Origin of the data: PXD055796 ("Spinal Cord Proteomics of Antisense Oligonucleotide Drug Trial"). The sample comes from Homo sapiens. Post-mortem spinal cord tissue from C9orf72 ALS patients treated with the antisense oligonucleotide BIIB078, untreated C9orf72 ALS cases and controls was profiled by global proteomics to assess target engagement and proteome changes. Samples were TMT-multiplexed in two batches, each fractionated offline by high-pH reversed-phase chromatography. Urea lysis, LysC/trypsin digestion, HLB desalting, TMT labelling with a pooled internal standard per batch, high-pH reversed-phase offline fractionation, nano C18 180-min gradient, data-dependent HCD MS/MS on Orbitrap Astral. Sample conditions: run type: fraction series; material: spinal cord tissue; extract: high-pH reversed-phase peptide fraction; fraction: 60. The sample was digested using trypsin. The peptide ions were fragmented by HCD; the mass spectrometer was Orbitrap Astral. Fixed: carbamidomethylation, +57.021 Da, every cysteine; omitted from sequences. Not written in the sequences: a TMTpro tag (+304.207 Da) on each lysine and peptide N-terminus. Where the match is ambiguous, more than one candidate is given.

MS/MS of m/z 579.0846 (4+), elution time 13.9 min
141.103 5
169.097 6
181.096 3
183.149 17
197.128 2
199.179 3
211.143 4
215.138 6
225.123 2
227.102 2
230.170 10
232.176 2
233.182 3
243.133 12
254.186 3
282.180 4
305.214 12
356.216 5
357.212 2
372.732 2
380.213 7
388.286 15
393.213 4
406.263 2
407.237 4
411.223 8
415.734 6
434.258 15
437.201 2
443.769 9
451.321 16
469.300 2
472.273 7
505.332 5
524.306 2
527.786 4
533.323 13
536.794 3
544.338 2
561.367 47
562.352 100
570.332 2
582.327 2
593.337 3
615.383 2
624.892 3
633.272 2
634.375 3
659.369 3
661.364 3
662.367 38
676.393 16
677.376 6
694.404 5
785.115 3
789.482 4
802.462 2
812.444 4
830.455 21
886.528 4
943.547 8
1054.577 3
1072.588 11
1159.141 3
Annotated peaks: 451.321 (y1); 676.393 (y3); 789.482 (y4); 886.528 (y5); 443.769 (y5++); 434.258 (b1); 533.323 (b2); 662.367 (b3); 830.455 (b5); 943.547 (b6); 1072.588 (b7); 561.367 (y2-H2O); 562.352 (y2-NH3); 659.369 (y3-NH3); 677.376 (y9-NH3++); 812.444 (b5-H2O); 1054.577 (b7-H2O); 406.263 (a1); 505.332 (a2); 634.375 (a3); 802.462 (a5); 141.103 (internal PA-CO); 169.097 (internal PA); 183.149 (internal PI-CO); 211.143 (internal PI); 215.138 (internal LE-CO); 225.123 (internal LE-H2O); 227.102 (internal EP); 243.133 (internal LE); 282.180 (internal PAL); 356.216 (internal LEL); 411.223 (internal EPAL); 437.201 (internal EPID(-h2o)); 469.300 (internal LELL); 524.306 (internal PALEL); 305.214 (cleaved tag)
Possible identities:
#1 EVEPALELLEPID(-h2o)QK (35%)
Neutral mass: 2312.309 Da